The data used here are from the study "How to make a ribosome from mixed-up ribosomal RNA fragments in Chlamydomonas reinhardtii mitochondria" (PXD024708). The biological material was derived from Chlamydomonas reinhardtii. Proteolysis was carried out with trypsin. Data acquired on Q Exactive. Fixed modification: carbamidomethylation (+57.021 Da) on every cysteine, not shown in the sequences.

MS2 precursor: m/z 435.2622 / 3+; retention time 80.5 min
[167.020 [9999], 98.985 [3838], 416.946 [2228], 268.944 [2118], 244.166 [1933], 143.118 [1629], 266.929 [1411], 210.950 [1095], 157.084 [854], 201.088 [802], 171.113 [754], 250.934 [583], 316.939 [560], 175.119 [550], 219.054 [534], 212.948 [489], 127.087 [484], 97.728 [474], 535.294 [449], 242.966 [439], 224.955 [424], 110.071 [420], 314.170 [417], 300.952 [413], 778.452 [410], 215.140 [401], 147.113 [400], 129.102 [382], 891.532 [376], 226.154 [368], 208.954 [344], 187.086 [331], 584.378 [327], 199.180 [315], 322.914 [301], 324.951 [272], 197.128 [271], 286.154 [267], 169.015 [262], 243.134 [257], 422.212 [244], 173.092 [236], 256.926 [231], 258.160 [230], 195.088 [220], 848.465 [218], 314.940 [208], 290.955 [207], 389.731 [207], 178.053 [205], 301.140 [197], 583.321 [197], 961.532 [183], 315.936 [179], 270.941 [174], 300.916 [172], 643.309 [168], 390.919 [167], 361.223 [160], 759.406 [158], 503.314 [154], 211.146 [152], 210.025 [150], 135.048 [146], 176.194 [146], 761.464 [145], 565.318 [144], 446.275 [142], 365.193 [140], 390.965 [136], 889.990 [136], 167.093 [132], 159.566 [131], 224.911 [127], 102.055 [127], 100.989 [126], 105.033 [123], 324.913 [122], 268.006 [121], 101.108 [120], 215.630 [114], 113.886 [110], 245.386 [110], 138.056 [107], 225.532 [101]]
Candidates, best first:
#1 VAELLGHAGVLPK: near certain
Mods: none
Molecular formula: C60H102N16O16
Monoisotopic mass: 1302.7660 Da
Matched intensity: 18%
Bonds covered: 8 of 12
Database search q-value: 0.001
Species: Chlamydomonas reinhardtii
Precursor neutral mass: 1302.765 Da
Order not fixed by the main ion series: V1-A2, E3-L4, A8-G9, V10-L11
Ions assigned: 101.108 [imm(K)]; 102.055 [imm(E)]; 110.071 [imm(H)]; 129.102 [y1-H2O]; 143.118 [a2]; 147.113 [y1]; 171.113 [b2]; 226.154 [y2-H2O]; 244.166 [y2]; 361.223 [y7²⁺]; 389.731 [y8²⁺]; 446.275 [y9²⁺]; 584.378 [y6]; 778.452 [y8]; 848.465 [b9]; 891.532 [y9]